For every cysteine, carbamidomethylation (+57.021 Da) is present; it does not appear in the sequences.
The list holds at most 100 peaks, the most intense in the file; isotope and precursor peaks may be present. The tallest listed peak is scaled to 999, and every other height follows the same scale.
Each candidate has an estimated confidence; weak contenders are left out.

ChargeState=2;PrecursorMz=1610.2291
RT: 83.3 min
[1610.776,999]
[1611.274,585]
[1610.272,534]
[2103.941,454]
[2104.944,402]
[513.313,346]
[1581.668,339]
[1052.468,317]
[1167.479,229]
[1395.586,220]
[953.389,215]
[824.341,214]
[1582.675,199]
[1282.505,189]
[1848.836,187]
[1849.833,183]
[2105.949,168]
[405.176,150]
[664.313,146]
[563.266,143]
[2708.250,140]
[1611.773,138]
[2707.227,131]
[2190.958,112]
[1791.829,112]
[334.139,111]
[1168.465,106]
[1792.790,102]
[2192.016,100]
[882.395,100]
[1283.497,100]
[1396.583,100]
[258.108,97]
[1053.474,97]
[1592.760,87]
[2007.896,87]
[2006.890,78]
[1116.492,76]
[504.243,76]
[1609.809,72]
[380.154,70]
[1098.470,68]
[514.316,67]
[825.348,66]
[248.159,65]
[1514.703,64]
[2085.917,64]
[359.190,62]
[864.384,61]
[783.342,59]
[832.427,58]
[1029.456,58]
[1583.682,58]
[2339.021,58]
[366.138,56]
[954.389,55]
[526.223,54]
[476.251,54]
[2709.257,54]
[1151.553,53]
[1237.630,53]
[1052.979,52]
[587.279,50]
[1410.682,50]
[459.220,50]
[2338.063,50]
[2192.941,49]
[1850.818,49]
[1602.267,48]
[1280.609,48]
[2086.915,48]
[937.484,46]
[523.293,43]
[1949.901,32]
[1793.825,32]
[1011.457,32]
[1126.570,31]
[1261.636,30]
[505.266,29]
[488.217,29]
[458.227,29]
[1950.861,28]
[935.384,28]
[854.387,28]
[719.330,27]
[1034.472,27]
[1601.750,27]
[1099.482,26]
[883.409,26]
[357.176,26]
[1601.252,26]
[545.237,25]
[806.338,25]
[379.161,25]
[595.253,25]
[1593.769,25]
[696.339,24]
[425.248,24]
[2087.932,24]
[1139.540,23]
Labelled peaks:
248.16	y2
563.27	y5
664.31	y6
824.34	y7
953.39	y8
1052.47	y9
1167.48	y10
1282.51	y11
1395.59	y12
1581.67	y13
1791.83	y15
1848.84	y16
1949.90	y17
2006.89	y18
2103.94	y19
2190.96	y20
2338.06	y21
334.14	b3
405.18	b4
504.24	b5
719.33	b8
882.40	b9
1029.46	b10
1116.49	b11
359.19	y3-H2O
806.34	y7-H2O
935.38	y8-H2O
2085.92	y19-H2O
587.28	b6-H2O
864.38	b9-H2O
1011.46	b10-H2O
1098.47	b11-H2O
476.25	a5
258.11	internal GEA
357.18	internal GEAV
379.16	internal TGGY
825.35	y7 13C
954.39	y8 13C
1053.47	y9 13C
1099.48	b11-H2O 13C
1396.58	y12 13C
1582.68	y13 13C
1583.68	y13 13C2
1849.83	y16 13C
2007.90	y18 13C
2086.92	y19-H2O 13C
2087.93	y19-H2O 13C2
2104.94	y19 13C
2105.95	y19 13C2
Leading candidate: FGEAVTGGYFSPGTGPIWLDDVECTGEETK
Match confidence: 0.99
Alternatives: -
Elemental formula: C143H207N33O50S
Precursor error: +1.4 ppm
Explained intensity: 54%
Bonds covered: 21 of 29
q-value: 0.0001
From protein: SRCR domain-containing protein (DPMN_026702, A0A9D4LTW9)
Position in protein: 244-273
Organism: Dreissena polymorpha
Observed mass: 3218.444 Da
Order not shown by the fragments: F1-E3, T6-G8, P16-I17, G26-E28, T29-K30

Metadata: Sample from Dreissena polymorpha. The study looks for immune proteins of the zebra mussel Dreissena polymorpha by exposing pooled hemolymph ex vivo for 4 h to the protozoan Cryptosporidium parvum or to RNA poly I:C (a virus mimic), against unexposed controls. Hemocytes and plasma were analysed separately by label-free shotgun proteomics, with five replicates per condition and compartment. The protease used was trypsin. Source instrument: Q Exactive HF.